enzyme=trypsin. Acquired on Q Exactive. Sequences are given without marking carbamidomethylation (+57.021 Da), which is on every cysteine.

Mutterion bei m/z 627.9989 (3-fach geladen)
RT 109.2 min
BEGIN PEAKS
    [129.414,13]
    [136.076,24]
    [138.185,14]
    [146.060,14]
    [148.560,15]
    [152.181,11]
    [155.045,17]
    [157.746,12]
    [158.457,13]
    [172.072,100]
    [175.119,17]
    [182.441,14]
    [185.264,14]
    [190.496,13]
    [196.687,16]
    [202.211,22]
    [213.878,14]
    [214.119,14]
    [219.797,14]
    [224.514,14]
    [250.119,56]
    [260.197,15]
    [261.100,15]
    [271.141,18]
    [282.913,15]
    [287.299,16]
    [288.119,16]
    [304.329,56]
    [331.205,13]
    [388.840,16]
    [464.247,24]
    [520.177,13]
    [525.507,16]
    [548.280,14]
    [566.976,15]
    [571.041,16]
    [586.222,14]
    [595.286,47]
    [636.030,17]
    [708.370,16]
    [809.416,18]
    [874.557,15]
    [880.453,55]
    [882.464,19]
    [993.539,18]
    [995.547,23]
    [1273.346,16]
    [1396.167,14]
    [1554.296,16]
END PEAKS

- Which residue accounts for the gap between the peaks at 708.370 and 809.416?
  The gap amounts to 101.046; the matching residue is threonine (T) at residue mass 101.048.

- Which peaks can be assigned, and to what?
  155.045 → b2-NH3
172.072 → b2
175.119 → y1
271.141 → b3
288.119 → int(ATD)
464.247 → y4
595.286 → y5
708.370 → y6
809.416 → y7
880.453 → y8
993.539 → y9

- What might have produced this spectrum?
  GNVFATDAIIATLMTSTR
Chance of being right: 99%

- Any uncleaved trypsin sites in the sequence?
  No, none.

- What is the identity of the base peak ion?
  m/z 172.072 is identified as b2, representing the first 2 residues (GN), charge 1+.

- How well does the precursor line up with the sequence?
  The m/z calculates to 627.9961, so the error is +4.4 ppm.